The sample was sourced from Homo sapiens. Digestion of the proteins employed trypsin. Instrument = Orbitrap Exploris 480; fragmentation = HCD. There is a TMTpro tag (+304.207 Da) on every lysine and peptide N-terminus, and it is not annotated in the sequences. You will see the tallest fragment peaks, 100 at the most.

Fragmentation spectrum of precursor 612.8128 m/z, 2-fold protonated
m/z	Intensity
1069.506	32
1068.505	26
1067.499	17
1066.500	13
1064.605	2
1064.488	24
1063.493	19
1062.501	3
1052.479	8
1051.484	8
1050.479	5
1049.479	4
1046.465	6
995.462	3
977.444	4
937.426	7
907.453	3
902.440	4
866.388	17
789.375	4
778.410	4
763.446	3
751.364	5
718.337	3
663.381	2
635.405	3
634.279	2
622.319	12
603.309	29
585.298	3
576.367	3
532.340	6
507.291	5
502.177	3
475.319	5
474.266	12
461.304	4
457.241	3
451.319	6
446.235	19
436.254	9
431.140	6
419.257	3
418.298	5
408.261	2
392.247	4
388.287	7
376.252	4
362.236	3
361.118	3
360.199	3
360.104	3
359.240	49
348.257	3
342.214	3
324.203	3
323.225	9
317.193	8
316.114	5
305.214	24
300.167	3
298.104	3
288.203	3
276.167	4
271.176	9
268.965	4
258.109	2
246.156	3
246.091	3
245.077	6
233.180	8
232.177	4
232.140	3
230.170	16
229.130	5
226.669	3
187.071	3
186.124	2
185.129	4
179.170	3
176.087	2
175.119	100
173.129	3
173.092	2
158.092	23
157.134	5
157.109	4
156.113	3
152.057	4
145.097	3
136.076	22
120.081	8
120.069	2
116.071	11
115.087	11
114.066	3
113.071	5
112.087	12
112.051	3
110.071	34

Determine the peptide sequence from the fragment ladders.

The precursor at m/z 612.8128, charge 2+, has a neutral mass of 1223.611 Da.

Series: y; read from: C-terminus; start: water plus a proton (19.018):
y1 175.119: +156.101 = R
y2 288.203: +113.084 = L/I
y3 359.240: +71.037 = A
y4 474.266: +115.026 = D
y5 603.309: +129.043 = E
y6 718.337: +115.028 = D
y7 789.375: +71.038 = A
Spacing between the final y ion and MH+: 435.24 = M with the terminal +304.21

The b ladder begins at 1.007 (a proton) and is read from the N-terminus:
b1 436.254: +435.247 = M with the terminal +304.21
b2 507.291: +71.037 = A
b3 622.319: +115.028 = D
b4 751.364: +129.045 = E
b5 866.388: +115.024 = D
b6 937.426: +71.038 = A
From the last b ion up to MH+ less water: 269.18 = possibly L/I + R

The match is the peptide MADEDALR. Its calculated mass is 1223.614 Da. Telling L from I takes more than these masses.

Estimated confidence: 99%
Peak identities: [(175.119, "y1"), (359.240, "y3"), (603.309, "y5"), (305.214, "tag ion"), (158.092, "y1-NH3"), (866.388, "b5"), (112.087, "immonium R-NH3"), (622.319, "b3"), (474.266, "y4"), (436.254, "b1"), (271.176, "y2-NH3"), (937.426, "b6"), (431.140, "int ADED"), (316.114, "int ADE"), (507.291, "b2"), (751.364, "b4"), (789.375, "y7"), (157.109, "y1-H2O"), (718.337, "y6"), (342.214, "y3-NH3"), (288.203, "y2"), (457.241, "y4-NH3"), (360.104, "int DED"), (298.104, "int ADE-H2O"), (585.298, "y5-H2O"), (408.261, "a1")]